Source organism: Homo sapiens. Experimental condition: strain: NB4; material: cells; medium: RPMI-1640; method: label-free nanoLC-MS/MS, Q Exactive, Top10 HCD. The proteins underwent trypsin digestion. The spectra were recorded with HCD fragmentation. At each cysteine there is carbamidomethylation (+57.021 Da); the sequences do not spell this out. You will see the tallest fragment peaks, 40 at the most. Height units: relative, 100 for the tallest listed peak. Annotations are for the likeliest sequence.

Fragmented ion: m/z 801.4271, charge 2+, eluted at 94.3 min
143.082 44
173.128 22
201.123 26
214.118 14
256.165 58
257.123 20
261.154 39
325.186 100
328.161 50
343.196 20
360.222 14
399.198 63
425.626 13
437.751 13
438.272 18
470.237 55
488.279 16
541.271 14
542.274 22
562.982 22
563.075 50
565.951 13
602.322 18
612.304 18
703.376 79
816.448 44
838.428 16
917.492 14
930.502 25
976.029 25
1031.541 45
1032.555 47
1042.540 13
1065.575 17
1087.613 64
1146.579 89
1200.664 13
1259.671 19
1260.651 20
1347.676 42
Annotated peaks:
y2: 261.154
y3: 360.222
y4: 488.279
y5: 602.322
y6: 703.376
y7: 816.448
y8: 930.502
y9: 1031.541
y10: 1146.579
y11: 1259.671
b1: 143.082
b2: 256.165
b3: 343.196
b3-H2O: 325.186
b4-H2O: 438.272
int LS-CO: 173.128
int LS: 201.123
int VN: 214.118
Peptide candidates:
* [Carbamyl]-VLSLDTNITNQVNK, firm, 99%
Precursor mass error: -1.5 ppm; Explained intensity: 52%; Backbone bonds with an ion: 12 of 13; Protein's organism: Homo sapiens; Measured neutral mass: 1600.840 Da